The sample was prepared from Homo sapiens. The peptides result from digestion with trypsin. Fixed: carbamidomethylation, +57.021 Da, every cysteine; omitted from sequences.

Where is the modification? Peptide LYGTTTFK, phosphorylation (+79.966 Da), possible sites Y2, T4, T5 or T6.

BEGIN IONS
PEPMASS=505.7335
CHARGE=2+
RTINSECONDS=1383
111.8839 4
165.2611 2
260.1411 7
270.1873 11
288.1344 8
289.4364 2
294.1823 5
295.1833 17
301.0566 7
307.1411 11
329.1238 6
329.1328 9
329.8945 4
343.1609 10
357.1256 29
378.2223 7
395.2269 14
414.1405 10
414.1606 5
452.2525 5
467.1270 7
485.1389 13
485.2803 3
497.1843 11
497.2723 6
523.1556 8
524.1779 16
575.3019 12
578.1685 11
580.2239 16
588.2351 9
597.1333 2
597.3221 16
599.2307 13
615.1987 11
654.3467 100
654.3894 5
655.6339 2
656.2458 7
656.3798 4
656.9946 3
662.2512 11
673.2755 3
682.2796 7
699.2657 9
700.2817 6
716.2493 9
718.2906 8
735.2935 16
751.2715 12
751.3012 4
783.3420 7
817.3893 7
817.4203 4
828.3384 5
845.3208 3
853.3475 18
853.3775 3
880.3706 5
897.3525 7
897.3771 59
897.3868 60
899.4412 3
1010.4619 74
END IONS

The modification sits at Y2, so the peptide is LY(ph)GTTTFK. Placement on Y2 fits b2 at 357.1256, y5 at 597.3221 and y6 at 654.3467; placement on T4 does not. The signal assigned to b2 at 357.1256, y5 at 597.3221 and y6 at 654.3467 is compatible with Y2 and not with T5. The ion evidence from b2 at 357.1256, y5 at 597.3221 and y6 at 654.3467 matches a modified Y2 and not a modification on T6.

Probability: 99%
Peak annotations:
  294.1823 y2
  329.1238 a2
  357.1256 b2
  395.2269 y3
  414.1405 b3
  497.1843 b4-H2O
  597.3221 y5
  654.3467 y6
  699.2657 b6-H2O
  897.3771 y7
  1010.4619 precursor